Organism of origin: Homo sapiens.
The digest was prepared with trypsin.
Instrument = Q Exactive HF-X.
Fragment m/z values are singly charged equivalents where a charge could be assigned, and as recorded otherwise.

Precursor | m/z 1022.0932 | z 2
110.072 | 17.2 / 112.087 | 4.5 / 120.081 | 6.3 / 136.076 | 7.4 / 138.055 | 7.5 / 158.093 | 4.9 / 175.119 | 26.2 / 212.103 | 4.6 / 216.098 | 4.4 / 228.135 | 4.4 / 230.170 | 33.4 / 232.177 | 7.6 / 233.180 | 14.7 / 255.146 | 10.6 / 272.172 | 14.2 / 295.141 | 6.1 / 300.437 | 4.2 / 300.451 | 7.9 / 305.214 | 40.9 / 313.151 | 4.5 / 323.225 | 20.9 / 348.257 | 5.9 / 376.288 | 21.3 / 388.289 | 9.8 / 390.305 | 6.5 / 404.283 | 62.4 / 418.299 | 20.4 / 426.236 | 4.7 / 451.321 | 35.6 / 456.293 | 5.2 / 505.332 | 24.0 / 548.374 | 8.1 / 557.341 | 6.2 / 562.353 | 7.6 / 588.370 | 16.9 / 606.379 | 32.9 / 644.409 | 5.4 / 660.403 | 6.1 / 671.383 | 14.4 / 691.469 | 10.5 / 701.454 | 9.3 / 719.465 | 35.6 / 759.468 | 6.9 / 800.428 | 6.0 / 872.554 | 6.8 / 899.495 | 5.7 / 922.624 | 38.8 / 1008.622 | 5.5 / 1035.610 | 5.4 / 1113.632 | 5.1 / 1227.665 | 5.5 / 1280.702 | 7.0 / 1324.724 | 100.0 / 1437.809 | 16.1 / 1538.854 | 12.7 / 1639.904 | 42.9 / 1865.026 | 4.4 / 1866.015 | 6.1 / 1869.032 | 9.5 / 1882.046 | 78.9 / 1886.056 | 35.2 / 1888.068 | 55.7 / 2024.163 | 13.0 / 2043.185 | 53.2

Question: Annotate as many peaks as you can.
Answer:
| m/z | ion |
|---|---|
| 175.12 | y1 |
| 272.17 | y2 |
| 456.29 | y4 |
| 557.34 | y5 |
| 671.38 | y6 |
| 800.43 | y7 |
| 899.50 | y8 |
| 1113.63 | y10 |
| 1227.67 | y11 |
| 1324.72 | y12 |
| 1437.81 | y13 |
| 1538.85 | y14 |
| 1639.90 | y15 |
| 404.28 | b1 |
| 505.33 | b2 |
| 606.38 | b3 |
| 719.47 | b4 |
| 158.09 | y1-NH3 |
| 255.15 | y2-NH3 |
| 588.37 | b3-H2O |
| 701.45 | b4-H2O |
| 376.29 | a1 |
| 691.47 | a4 |
| 2043.19 | precursor |
| 212.10 | PN internal |
| 216.10 | NT internal |
| 295.14 | PNT-H2O internal |
| 313.15 | PNT internal |
| 426.24 | TLPN internal |
| 112.09 | imm(R-NH3) |
| 305.21 | cleaved tag |

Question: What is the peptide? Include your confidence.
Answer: [+304.2071]-VTTLPNTLVENTALPR [99%]

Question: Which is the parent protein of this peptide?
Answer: Patatin-like phospholipase domain-containing protein 7 (PNPLA7, Q6ZV29), residues 67 to 82.